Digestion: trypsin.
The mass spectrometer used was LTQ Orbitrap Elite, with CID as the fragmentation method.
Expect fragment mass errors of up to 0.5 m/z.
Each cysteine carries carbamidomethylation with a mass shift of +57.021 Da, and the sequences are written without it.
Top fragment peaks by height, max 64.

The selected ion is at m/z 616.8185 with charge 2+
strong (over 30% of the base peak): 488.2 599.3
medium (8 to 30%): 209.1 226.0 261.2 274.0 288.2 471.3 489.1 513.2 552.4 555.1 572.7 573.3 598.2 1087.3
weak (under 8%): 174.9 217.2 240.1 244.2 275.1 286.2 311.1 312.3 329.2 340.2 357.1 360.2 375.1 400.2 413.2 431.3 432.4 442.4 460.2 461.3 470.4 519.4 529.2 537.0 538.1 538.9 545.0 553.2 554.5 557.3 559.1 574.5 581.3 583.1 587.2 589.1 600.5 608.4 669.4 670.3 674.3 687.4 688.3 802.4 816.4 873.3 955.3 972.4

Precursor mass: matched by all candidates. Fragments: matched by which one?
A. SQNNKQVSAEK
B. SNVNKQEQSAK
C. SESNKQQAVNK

C
b and y ions that find a matching peak: 4 for A, 1 for B and 12 for C.

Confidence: 0.99
Marked peaks:
ion	m/z
b2	217.2
y2-17	244.2
y2	261.2
b5^2	274.0
b3-18	286.2
y3	360.2
b4-18	400.2
y4-18	413.2
y4	431.3
b5-17	529.2
y10^2	573.3
y6-17	670.3
b6	674.3
y6	687.4
b7	802.4
b8	873.3
b9	972.4